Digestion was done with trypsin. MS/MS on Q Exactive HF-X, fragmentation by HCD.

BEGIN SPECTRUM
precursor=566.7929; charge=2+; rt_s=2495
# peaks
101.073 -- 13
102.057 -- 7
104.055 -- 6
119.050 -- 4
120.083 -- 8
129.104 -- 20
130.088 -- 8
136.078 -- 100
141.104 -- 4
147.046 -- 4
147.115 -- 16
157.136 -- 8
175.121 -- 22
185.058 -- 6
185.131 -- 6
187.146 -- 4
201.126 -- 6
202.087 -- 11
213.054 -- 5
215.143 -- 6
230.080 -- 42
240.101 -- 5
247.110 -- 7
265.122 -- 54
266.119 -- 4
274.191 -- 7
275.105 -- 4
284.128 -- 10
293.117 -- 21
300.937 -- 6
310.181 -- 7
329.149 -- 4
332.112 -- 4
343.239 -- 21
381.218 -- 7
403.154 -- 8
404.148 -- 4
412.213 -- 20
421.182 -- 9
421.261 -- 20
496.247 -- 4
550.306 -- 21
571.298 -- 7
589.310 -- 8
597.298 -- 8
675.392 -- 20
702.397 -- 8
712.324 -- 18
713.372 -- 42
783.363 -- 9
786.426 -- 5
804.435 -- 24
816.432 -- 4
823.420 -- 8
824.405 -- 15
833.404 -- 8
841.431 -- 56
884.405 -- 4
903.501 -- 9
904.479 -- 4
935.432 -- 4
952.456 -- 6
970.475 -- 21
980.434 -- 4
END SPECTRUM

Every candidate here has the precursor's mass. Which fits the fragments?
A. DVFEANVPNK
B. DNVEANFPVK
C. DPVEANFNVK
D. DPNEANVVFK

B, peptide DNVEANFPVK.

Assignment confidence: 0.99
Peak labels: y1 (147.115), y3 (343.239), y6 (675.392), y7 (804.435), y8 (903.501), b2 (230.080), b3 (329.149), y1-H2O (129.104), y1-NH3 (130.088), y7-H2O (786.426), b2-NH3 (213.054), a2 (202.087), imm. E (102.057), imm. F (120.083)
Probably mixed in: YEQYEFVR (2+), giving y1 (175.121), y2 (274.191), b2 (293.117), y3 (421.261), y4 (550.306), y5 (713.372), y6 (841.431), y7 (970.475)